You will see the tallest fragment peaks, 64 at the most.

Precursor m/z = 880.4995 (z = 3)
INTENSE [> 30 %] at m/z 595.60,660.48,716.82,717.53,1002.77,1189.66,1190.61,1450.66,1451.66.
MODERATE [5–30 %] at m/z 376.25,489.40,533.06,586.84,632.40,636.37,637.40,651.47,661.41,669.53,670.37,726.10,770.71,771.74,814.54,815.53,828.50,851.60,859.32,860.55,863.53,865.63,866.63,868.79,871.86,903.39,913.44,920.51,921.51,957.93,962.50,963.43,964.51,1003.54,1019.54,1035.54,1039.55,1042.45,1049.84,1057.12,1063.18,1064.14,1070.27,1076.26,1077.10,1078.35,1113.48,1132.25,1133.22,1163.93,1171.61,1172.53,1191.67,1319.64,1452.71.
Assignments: 1189.66 y_9; 1190.61 y_9 13C; 716.82 b_12-18(2+); 595.60 y_9(2+); 1002.77 b_18(2+); 1450.66 b_12; 660.48 b_11-18(2+); 1451.66 b_12 13C; 669.53 b_11(2+); 851.60 b_15-18(2+); 1076.26 b_19(2+); 920.51 y_6; 636.37 y_3; 963.43 b_7; 726.10 b_12(2+); 860.55 b_15(2+); 376.25 y_1; 1319.64 b_11-18; 489.40 y_2; 1171.61 y_9-18; 637.40 y_3 13C; 632.40 b_4; 1172.53 y_9-18 13C; 863.53 y_5
Best candidate: [+229.1629]-STTISMITGDTIPTAGQVFLK[+229.1629]
Reliability: confident, 99%
Modifications: a TMT 6/10/11-plex tag on the N-terminus and a TMT 6/10/11-plex tag on K21
Chemical formula: C112[13C]8H201N25[15N]2O36S
Calculated monoisotopic mass: 2638.4657 Da
Explained intensity: 56%
Bond coverage: 9 of 20
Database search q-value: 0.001
Source protein: ATP-binding cassette sub-family A member 9 (Abca9, Q8K449)
Location: 1332-1352
Protein's organism: Mus musculus
Measured neutral mass: 2638.477 Da

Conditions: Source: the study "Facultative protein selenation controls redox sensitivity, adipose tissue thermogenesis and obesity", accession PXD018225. The sample is from Mus musculus. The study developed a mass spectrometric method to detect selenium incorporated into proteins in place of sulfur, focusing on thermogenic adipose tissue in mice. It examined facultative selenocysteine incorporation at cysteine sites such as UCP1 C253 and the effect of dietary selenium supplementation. For digestion, trypsin was used. Spectra were recorded on LTQ Orbitrap Velos using CID fragmentation. Fragment m/z values are accurate only to about 0.5.